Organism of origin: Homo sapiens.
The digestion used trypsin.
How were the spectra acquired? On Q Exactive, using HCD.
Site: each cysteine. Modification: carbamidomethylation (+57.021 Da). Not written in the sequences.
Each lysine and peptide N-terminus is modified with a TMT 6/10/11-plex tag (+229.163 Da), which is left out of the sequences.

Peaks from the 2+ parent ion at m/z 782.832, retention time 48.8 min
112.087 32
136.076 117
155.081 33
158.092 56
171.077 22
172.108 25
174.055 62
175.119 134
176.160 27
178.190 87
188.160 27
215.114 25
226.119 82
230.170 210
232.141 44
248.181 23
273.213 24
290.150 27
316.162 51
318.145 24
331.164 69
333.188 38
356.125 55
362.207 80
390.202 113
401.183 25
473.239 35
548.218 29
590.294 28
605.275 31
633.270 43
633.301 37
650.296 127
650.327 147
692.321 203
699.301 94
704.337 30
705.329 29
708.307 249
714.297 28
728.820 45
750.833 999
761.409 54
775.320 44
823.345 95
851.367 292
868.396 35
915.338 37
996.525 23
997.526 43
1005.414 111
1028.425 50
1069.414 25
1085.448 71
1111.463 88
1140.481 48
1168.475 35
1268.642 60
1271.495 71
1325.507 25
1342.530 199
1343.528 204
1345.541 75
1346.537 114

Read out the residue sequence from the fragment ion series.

The precursor, m/z 782.832 with charge state 2+, has neutral mass 1563.649 Da.

The y series goes from the C-terminus, and its starting value is water plus a proton (19.018):
y1 175.119: +156.101 = R
y2 232.141: +57.022 = G
y3 333.188: +101.047 = T
y? 650.327: +317.139 = maybe M + W; order not shown
y? 868.396: +218.069 = maybe A + M(+15.99), or M + S; order not shown
y? 1028.425: +160.029 = C(+57.02)
From the final y ion to the full peptide (MH+): 536.23 = maybe C(+57.02) + M(+15.99), after taking off the terminal +229.16; order not shown

For the b series, read from the N-terminus and start from a proton (1.007):
b1 390.202: +389.195 = C(+57.02) with the terminal +229.16
b? 915.338: +525.136 = residues left unassigned
b? 1069.414: +154.076 = maybe G + P; order not shown

From b 390.202, y 1028.425 and the neutral mass: 147.04 = M(+15.99)
From b 1069.414, y 333.188 and the neutral mass: 163.06 = Y

The steps fix CM[Oxidation]C{218.069}{154.076}YTGR, where a mass stands for residues that they leave open.

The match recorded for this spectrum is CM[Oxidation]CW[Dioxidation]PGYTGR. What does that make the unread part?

W[Dioxidation] accounts for the 218.069 gap (calc. 218.069).
PG accounts for the 154.076 gap (calc. 154.074).
The peptide's calculated mass is 1563.647 Da.

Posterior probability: 90%
Labelled peaks:
- precursor-CH4SO++, 750.833
- y7-NH3, 851.367
- cleaved tag, 230.170
- y6, 650.327
- y1, 175.119
- imm. Y, 136.076
- b1, 390.202
- b6-CH4SO, 1005.414
- y9-CH4SO, 1111.463
- a1, 362.207
- y1-NH3, 158.092
- y3-NH3, 316.162
- y8, 1028.425
- y2, 232.141
- b3-CH4SO, 633.270
- y3, 333.188
- b4, 915.338
- y6-NH3, 633.301
- b7-CH4SO, 1168.475
- b2-CH4SO, 473.239
- y7, 868.396
- imm. R-NH3, 112.087
- y2-NH3, 215.114
- b6, 1069.414
- int. PGY, 318.145